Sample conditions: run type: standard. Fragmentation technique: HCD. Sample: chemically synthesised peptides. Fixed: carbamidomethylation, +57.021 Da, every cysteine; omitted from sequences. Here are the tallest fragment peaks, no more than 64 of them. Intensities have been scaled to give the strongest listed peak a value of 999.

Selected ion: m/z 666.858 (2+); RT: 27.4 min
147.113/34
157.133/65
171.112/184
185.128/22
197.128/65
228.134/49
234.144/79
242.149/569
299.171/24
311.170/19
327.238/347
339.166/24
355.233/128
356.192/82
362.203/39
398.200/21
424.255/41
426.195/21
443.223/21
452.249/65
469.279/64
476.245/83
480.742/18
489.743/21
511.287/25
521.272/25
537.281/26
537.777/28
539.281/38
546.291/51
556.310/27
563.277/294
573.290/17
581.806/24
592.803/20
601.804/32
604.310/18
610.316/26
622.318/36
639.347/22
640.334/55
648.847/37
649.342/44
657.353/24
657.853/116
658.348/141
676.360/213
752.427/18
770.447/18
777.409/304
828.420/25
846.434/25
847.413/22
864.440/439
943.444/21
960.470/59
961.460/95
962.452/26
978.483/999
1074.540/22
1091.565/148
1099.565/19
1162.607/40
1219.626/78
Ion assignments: y1 +K at 147.11; y2 +S at 234.14; y3 +Q at 362.20; y4 +N at 476.25; y5 +S at 563.28; y6 +L at 676.36; y7 +T at 777.41; y8 +S at 864.44; y9 +N at 978.48; y9 2+ at 489.74; y10 +I at 1091.57; y10 2+ at 546.29; y11 +A at 1162.61; y11 2+ at 581.81; y12 +G at 1219.63; y12 2+ at 610.32; b2 +LG at 171.11; b3 +A at 242.15; b4 +I at 355.23; b5 +N at 469.28; b6 +S at 556.31; b7 +T at 657.35; b11 at 1099.57; y8-H2O at 846.43; y8-NH3 at 847.41; y9-H2O at 960.47; y9-NH3 at 961.46; y9-H2O 2+ at 480.74; y10-NH3 at 1074.54; y10-H2O 2+ at 537.28; y10-NH3 2+ at 537.78; y11-NH3 2+ at 573.29; y12-NH3 2+ at 601.80; b5-NH3 at 452.25; b6-NH3 at 539.28; b7-H2O at 639.35; b7-NH3 at 640.33; b8-H2O at 752.43; a4 at 327.24; precursor-H2O 2+ at 657.85; precursor-NH3 2+ at 658.35; internal-AI-CO at 157.13; internal-AI at 185.13; internal-IN at 228.13; internal-AIN at 299.17; internal-GAIN at 356.19; internal-LSNQ at 443.22
Best hit: LGAINSTLSNQSK (0.99)
Mods: none
Explained intensity: 92%
Cleavages seen: 12 of 12
Order taken from the database: none